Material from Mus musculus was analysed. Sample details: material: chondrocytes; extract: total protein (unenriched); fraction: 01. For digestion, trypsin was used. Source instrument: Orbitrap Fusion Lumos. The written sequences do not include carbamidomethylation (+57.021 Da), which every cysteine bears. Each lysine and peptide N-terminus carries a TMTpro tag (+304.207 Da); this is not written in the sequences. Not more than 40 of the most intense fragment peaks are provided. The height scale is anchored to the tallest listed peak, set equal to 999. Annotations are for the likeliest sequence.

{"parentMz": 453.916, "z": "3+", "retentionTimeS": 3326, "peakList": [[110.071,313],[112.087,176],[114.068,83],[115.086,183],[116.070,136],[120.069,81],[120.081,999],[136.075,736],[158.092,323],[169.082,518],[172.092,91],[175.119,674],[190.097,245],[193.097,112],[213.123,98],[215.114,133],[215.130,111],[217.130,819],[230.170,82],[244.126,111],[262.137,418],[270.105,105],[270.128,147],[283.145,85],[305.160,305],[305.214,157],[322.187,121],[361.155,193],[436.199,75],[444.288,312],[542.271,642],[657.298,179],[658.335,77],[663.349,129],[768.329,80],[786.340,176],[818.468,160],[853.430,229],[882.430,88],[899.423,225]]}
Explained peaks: 175.12 = y1, 322.19 = y2, 542.27 = y4, 657.30 = y5, 786.34 = y6, 899.42 = y7, 818.47 = b4, 158.09 = y1-17, 305.16 = y2-17, 768.33 = y6-18, 112.09 = imm(R-17), 120.08 = imm(F), 136.08 = imm(Y), 305.21 = tag ion
Matches:
* RLEDGYFR (confidence 0.99)
Mods: only the fixed ones
Molecular formula: C55[13C]7H95N15[15N]2O17
Observed mass: 1358.726 Da